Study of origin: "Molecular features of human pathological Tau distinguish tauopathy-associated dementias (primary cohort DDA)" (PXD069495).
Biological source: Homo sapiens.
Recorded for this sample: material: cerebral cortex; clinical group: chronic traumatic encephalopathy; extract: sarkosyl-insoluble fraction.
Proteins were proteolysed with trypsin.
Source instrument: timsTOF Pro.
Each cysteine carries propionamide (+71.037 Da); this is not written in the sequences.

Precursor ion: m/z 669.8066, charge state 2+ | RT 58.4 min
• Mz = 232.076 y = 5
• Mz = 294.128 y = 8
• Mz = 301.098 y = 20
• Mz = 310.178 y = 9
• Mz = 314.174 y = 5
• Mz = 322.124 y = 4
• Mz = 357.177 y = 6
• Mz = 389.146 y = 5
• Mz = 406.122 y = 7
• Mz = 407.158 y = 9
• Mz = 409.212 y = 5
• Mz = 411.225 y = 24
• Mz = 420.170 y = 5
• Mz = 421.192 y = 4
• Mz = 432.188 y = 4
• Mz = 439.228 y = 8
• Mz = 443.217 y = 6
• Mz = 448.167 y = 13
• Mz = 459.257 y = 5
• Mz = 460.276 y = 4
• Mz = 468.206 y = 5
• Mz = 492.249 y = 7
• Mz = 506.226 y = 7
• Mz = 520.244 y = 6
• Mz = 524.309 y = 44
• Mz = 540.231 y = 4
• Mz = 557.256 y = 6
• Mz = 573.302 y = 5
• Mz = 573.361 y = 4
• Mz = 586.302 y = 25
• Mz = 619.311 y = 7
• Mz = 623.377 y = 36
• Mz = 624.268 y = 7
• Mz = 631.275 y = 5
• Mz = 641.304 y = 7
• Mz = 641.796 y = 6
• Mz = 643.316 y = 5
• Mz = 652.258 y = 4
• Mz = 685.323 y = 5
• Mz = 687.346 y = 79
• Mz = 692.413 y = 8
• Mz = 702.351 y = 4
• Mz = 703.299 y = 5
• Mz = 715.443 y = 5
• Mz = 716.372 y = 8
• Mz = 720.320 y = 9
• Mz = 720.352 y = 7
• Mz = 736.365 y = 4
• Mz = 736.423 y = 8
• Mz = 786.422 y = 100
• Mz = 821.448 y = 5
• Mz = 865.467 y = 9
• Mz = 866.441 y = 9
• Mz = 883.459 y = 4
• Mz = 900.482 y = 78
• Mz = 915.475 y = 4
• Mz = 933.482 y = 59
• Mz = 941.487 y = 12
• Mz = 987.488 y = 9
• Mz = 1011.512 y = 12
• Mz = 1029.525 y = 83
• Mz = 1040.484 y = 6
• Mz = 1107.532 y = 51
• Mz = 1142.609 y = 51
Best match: GCCFVTFYTR
Assignment confidence: 0.99
Modified residues: only the fixed ones; Cleavages seen: 7 of 9; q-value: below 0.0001
Fragment ions:
* 786.422 = y6
* 687.346 = y5
* 933.482 = y7
* 1107.532 = y8
* 586.302 = y4
* 439.228 = y3
* 624.268 = a5
* 406.122 = b3
* 641.304 = y9++
* 232.076 = b2
* 915.475 = y7-H2O
* 421.192 = int(CFV)
* 652.258 = b5